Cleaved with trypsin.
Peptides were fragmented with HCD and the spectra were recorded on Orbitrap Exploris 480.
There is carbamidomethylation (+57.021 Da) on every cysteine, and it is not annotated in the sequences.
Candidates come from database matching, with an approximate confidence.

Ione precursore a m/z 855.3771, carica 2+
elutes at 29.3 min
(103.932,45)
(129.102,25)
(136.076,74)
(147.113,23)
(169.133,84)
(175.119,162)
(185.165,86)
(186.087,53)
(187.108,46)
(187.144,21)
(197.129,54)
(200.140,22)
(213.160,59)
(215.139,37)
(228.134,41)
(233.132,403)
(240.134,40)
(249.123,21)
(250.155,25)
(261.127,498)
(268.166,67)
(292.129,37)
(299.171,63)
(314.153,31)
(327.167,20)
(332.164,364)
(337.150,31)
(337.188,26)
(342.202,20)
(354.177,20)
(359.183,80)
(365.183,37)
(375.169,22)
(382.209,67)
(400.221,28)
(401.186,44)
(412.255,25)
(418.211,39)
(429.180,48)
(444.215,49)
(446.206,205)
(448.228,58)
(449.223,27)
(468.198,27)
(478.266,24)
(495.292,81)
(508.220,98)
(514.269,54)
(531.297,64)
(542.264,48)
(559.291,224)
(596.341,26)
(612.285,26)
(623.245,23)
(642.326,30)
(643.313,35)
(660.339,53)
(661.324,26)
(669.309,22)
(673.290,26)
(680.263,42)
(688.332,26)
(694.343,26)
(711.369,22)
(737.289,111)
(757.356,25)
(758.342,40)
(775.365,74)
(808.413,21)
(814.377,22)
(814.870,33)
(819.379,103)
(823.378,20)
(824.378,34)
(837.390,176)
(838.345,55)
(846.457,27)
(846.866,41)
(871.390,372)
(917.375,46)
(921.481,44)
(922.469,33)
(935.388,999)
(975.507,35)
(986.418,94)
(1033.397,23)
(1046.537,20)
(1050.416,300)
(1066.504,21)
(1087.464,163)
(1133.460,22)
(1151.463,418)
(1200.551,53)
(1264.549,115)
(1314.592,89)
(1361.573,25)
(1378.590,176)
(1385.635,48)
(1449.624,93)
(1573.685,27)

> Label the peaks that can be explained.
y1 +R 175.12
y4 +AM[Oxidation]D 508.22
y5 +D 623.25
y6 +G 680.26
y7 +G 737.29
y9 +PT 935.39
y9^2+ 468.20
y10 +D 1050.42
y11 +T 1151.46
y12 +L 1264.55
y13 +N 1378.59
y14 +A 1449.62
b2 +M[Oxidation]L 261.13
b3 +A 332.16
b4 +N 446.21
b5 +L 559.29
b6 +T 660.34
b7 +D 775.37
y7-64 673.29
y9-64 871.39
y9-18 917.38
y10-64 986.42
y10-17 1033.40
y11-64 1087.46
y11-18 1133.46
y12-64 1200.55
y13-64 1314.59
y13-17 1361.57
y14-64 1385.64
b2-64 197.13
b3-64 268.17
b3-18 314.15
b4-64 382.21
b4-17 429.18
b5-64 495.29
b5-17 542.26
b6-64 596.34
b6-18 642.33
b6-17 643.31
b7-64 711.37
b7-18 757.36
b7-17 758.34
a2 233.13
a4 418.21
a5 531.30
precursor-64^2+ 823.38
precursor-17^2+ 846.87
AN internal 186.09
LT-28 internal 187.14
NL-28 internal 200.14
LT internal 215.14
NL internal 228.13
LAN internal 299.17
ANLT internal 400.22
LANL internal 412.26

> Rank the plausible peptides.
M[Oxidation]LANLTDPTGGDAM[Oxidation]DR (confidence 99%)